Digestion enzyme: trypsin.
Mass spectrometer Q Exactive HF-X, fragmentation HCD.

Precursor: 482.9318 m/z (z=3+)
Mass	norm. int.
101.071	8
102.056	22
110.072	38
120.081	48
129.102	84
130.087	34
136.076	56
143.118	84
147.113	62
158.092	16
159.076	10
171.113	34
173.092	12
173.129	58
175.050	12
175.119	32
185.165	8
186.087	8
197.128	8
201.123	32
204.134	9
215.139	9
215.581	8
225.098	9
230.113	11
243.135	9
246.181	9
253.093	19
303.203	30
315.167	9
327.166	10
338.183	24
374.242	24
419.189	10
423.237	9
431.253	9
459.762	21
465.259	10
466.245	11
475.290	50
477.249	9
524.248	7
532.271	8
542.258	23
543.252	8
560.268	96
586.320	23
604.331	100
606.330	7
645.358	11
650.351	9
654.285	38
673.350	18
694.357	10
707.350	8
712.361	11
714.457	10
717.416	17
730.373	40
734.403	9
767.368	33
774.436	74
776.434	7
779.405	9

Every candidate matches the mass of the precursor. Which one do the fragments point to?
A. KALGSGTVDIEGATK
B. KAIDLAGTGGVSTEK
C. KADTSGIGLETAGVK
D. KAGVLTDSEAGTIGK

(C)

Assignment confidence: 0.99
Identified fragments: {"102.06": "Imm-E", "129.10": "y1-H2O", "130.09": "y1-NH3", "143.12": "int(GI-CO)", "147.11": "y1", "171.11": "int(GI)", "173.09": "int(TA)", "215.14": "int(LE-CO)", "230.11": "int(TAG)", "243.14": "int(LE)", "246.18": "y2", "303.20": "y3", "315.17": "b3", "374.24": "y4", "475.29": "y5", "532.27": "a6", "542.26": "b6-H2O", "560.27": "b6", "586.32": "y6-H2O", "604.33": "y6", "645.36": "a7", "673.35": "b7", "712.36": "b8-H2O", "717.42": "y7", "730.37": "b8", "774.44": "y8"}